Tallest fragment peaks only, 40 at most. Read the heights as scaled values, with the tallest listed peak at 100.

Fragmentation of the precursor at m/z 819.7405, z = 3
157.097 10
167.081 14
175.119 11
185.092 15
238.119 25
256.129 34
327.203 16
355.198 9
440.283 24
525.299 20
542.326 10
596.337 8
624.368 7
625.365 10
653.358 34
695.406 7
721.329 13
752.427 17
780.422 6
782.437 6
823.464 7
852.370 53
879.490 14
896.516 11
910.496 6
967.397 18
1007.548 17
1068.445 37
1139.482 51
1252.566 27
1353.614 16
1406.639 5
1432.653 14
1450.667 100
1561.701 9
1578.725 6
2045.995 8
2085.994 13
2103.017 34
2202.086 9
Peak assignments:
157.10  internal-VG
175.12  y1
542.33  b3-H2O
721.33  y6
852.37  y7
879.49  b6
967.40  y8
1007.55  b7
1068.45  y9
1139.48  y10
1252.57  y11
1353.61  y12
1432.65  y13-H2O
1450.67  y13
1561.70  y14-NH3
1578.73  y14
Assignment: [TMTpro]-PSAVGYQPTLATDMGTMQER
Chance of being right: 99%
Modifications: a TMTpro tag on the N-terminus | Calculated monoisotopic mass: 2456.2000 Da | Error: -0.1 ppm | Intensity explained: 54% | Neutral mass: 2456.200 Da | Residues whose order the peaks leave open: P1-Y6, G15-E19

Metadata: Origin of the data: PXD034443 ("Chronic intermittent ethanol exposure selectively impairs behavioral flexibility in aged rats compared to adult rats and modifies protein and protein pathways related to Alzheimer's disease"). Species sampled: Rattus norvegicus. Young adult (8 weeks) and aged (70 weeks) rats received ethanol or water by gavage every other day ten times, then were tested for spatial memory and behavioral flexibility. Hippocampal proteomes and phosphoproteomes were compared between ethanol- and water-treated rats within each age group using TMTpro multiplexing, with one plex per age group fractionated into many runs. Recorded for this sample: material: hippocampus; time: aged (70 weeks old at start); tmt mix: ethanol gavage and water gavage rats; fraction: 2. The proteins underwent trypsin digestion. Spectrometer: Q Exactive HF.